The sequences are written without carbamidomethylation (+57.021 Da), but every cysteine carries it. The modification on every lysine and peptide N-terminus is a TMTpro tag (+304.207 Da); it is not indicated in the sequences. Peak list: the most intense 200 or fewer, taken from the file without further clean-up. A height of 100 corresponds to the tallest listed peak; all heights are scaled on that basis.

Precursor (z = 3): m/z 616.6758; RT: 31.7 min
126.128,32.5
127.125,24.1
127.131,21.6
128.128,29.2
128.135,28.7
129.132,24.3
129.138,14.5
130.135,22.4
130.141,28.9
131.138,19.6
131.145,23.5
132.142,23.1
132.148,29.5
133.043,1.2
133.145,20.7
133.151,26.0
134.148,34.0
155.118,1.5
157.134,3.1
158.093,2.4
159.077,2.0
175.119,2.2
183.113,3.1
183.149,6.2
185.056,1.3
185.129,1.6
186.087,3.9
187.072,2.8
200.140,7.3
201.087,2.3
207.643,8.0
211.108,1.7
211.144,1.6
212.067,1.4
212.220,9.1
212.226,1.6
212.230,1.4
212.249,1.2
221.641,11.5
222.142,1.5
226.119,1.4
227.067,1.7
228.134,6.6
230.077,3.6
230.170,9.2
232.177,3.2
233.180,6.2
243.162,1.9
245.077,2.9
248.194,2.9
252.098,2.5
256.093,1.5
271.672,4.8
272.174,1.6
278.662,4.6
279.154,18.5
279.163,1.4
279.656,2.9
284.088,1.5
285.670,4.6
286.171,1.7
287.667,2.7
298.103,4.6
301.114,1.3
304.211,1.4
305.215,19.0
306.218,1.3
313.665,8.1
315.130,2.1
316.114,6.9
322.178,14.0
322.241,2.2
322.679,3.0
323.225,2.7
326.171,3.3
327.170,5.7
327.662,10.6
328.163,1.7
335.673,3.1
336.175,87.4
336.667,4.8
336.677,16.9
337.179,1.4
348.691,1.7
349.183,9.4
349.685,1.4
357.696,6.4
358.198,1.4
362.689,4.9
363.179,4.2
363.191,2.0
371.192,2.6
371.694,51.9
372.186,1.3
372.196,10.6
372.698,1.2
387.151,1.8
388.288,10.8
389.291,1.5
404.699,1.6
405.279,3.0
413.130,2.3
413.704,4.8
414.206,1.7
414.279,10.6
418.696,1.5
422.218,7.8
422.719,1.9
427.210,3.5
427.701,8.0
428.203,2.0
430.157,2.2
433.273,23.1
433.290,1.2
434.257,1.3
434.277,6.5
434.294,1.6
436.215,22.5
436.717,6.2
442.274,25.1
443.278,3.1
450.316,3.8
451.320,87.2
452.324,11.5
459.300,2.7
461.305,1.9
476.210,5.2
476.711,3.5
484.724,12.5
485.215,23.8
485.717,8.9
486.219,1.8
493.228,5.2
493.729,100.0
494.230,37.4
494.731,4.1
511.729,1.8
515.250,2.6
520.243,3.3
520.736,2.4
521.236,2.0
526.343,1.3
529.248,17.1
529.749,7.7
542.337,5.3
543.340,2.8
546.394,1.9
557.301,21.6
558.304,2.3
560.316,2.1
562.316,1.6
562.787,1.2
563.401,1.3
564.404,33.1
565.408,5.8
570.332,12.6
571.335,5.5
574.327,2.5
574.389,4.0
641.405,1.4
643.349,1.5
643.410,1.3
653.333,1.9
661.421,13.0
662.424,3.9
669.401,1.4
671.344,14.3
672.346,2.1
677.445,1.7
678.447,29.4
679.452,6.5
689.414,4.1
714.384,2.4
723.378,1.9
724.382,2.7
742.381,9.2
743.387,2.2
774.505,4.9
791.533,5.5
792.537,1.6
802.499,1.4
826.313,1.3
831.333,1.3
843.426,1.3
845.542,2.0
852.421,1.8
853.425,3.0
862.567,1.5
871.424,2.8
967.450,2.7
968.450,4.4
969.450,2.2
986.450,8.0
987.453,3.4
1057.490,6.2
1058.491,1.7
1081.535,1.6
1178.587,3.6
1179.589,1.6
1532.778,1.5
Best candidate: HDNAEDALNLK, firm, 99%
Elemental formula: C67[13C]14H132N18[15N]4O26
Calculated mass: 1847.0034 Da
Matched intensity: 80%
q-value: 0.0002
Precursor neutral mass: 1847.006 Da
Order not shown by the fragments: none
Annotation:
| m/z | ion |
|---|---|
| 126.128 | reporter ion |
| 127.125 | reporter ion |
| 127.131 | reporter ion |
| 128.128 | reporter ion |
| 128.135 | reporter ion |
| 129.132 | reporter ion |
| 129.138 | reporter ion |
| 130.135 | reporter ion |
| 130.141 | reporter ion |
| 131.138 | reporter ion |
| 131.145 | reporter ion |
| 132.142 | reporter ion |
| 132.148 | reporter ion |
| 133.145 | reporter ion |
| 133.151 | reporter ion |
| 134.148 | reporter ion |
| 157.134 | internal-AL-CO |
| 158.093 | internal-NA-CO |
| 159.077 | internal-DA-CO |
| 185.129 | internal-AL |
| 186.087 | internal-NA |
| 187.072 | internal-DA |
| 200.140 | internal-LN-CO |
| 201.087 | internal-AE |
| 221.641 | b1²⁺ |
| 222.142 | b1²⁺ 13C |
| 227.067 | internal-ED-H2O |
| 228.134 | internal-LN |
| 230.077 | internal-DN |
| 245.077 | internal-ED |
| 279.154 | b2²⁺ |
| 279.656 | b2²⁺ 13C |
| 298.103 | internal-AED-H2O |
| 301.114 | internal-DNA |
| 305.215 | intact tag |
| 306.218 | intact tag 13C |
| 315.130 | internal-NAE |
| 316.114 | internal-AED |
| 327.170 | b3-H2O²⁺ |
| 327.662 | b3-NH3²⁺ |
| 328.163 | b3-NH3²⁺ 13C |
| 336.175 | b3²⁺ |
| 336.677 | b3²⁺ 13C |
| 337.179 | b3²⁺ 13C2 |
| 362.689 | b4-H2O²⁺ |
| 363.179 | b4-NH3²⁺ |
| 363.191 | b4-H2O²⁺ 13C |
| 371.694 | b4²⁺ |
| 372.196 | b4²⁺ 13C |
| 372.698 | b4²⁺ 13C2 |
| 387.151 | internal-AEDA |
| 414.279 | a1 |
| 427.210 | b5-H2O²⁺ |
| 427.701 | b5-NH3²⁺ |
| 428.203 | b5-NH3²⁺ 13C |
| 430.157 | internal-DNAE |
| 434.294 | y1-NH3 |
| 436.215 | b5²⁺ |
| 436.717 | b5²⁺ 13C |
| 442.274 | b1 |
| 443.278 | b1 13C |
| 451.320 | y1 |
| 452.324 | y1 13C |
| 484.724 | b6-H2O²⁺ |
| 485.215 | b6-NH3²⁺ |
| 485.717 | b6-NH3²⁺ 13C |
| 486.219 | b6-NH3²⁺ 13C2 |
| 493.729 | b6²⁺ |
| 494.230 | b6²⁺ 13C |
| 494.731 | b6²⁺ 13C2 |
| 520.243 | b7-H2O²⁺ |
| 520.736 | b7-NH3²⁺ |
| 521.236 | b7-NH3²⁺ 13C |
| 529.248 | b7²⁺ |
| 529.749 | b7²⁺ 13C |
| 546.394 | y2-H2O |
| 557.301 | b2 |
| 558.304 | b2 13C |
| 564.404 | y2 |
| 565.408 | y2 13C |
| 643.349 | a3 |
| 653.333 | b3-H2O |
| 661.421 | y3-NH3 |
| 662.424 | y3-NH3 13C |
| 671.344 | b3 |
| 672.346 | b3 13C |
| 678.447 | y3 |
| 679.452 | y3 13C |
| 714.384 | a4 |
| 742.381 | b4 |
| 743.387 | b4 13C |
| 774.505 | y4-NH3 |
| 791.533 | y4 |
| 792.537 | y4 13C |
| 843.426 | a5 |
| 845.542 | y5-NH3 |
| 862.567 | y5 |
| 871.424 | b5 |
| 986.450 | b6 |
| 987.453 | b6 13C |
| 1057.490 | b7 |
| 1058.491 | b7 13C |
Probably co-isolated: QHVPLDEYSANLR (3+, m/z 616.00): y1 175.119, y5 560.316, b2 570.332, b3 669.401, y6 723.378, y7 852.421, y8 967.450

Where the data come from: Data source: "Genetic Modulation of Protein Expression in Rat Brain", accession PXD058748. Organism: Rattus norvegicus. Recorded for this sample: material: whole brain. The proteins had been digested by trypsin. Acquired on Orbitrap Fusion with HCD.